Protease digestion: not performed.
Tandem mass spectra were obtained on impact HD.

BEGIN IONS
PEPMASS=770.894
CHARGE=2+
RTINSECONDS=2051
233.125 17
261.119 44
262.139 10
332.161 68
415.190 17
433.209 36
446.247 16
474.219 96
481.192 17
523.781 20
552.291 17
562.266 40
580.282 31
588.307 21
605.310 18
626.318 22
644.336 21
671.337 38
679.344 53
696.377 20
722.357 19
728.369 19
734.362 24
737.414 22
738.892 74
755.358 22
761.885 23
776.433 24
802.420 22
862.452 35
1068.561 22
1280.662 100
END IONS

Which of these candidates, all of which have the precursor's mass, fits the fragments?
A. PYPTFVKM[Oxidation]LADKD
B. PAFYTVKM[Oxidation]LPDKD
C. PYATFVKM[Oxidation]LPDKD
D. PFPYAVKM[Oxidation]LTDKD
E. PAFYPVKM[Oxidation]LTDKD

C fits best.

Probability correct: 0.99
Ion assignments: 233.125 is a2+; 261.119 is b2+; 262.139 is y2+; 332.161 is b3+; 415.190 is b4-H2O+; 433.209 is b4+; 474.219 is y4+; 562.266 is b5-H2O+; 580.282 is b5+; 605.310 is y10++; 679.344 is b6+; 722.357 is y12++; 734.362 is y6+; 738.892 is precursor-CH4SO++; 761.885 is precursor-H2O++; 862.452 is y7+; 1280.662 is y11+